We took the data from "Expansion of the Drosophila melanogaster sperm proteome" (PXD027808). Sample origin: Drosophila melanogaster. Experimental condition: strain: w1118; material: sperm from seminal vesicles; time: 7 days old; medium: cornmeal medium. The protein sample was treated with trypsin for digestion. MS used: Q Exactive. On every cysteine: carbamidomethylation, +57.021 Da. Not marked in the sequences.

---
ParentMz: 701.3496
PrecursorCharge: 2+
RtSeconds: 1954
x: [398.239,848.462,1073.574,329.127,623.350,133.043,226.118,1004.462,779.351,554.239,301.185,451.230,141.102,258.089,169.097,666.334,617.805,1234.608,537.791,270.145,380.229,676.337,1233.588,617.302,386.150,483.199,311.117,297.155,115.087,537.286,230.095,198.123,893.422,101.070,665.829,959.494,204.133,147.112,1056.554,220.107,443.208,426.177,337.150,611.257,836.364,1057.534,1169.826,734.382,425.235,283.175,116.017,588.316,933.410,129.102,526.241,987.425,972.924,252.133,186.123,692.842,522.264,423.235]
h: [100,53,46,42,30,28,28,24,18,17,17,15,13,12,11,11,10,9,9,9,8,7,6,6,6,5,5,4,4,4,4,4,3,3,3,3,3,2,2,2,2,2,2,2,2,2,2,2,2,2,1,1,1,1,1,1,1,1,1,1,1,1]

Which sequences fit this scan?
APCPQPQPQPPGK
Probability correct: 0.99
Lower-ranked matches: n/a

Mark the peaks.
101.07 immonium Q | 129.10 y1-H2O | 133.04 immonium C(cam) | 141.10 a2 | 147.11 y1 | 169.10 b2 | 186.12 y2-H2O | 198.12 internal-PQ-CO | 204.13 y2 | 226.12 internal-PQ | 230.10 internal-PC-CO | 252.13 internal-PPG | 258.09 internal-PC | 283.18 y3-H2O | 301.19 y3 | 311.12 b3-H2O | 329.13 b3 | 380.23 y4-H2O | 386.15 internal-CPQ | 398.24 y4 | 426.18 b4 | 451.23 internal-PQPQ | 483.20 internal-PCPQ | 526.24 a5 | 537.29 y10^2 | 554.24 b5 | 617.30 y11^2 | 623.35 y6 | 665.83 y12^2 | 676.34 internal-PQPQPQ | 692.84 precursor-NH3^2 | 734.38 y7-NH3 | 779.35 b7 | 848.46 y8 | 959.49 y9-NH3 | 987.43 b9-NH3 | 1004.46 b9 | 1056.55 y10-NH3 | 1073.57 y10 | 1233.59 y11

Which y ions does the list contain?
y1, y2, y3, y4, y6, y8, y10, y11 and y12.

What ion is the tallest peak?
The ion y4 accounts for m/z 398.239: the last 4 residues (PPGK), charge 1+.

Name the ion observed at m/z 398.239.
m/z 398.239 = y4; the last 4 residues (PPGK), charge 1+.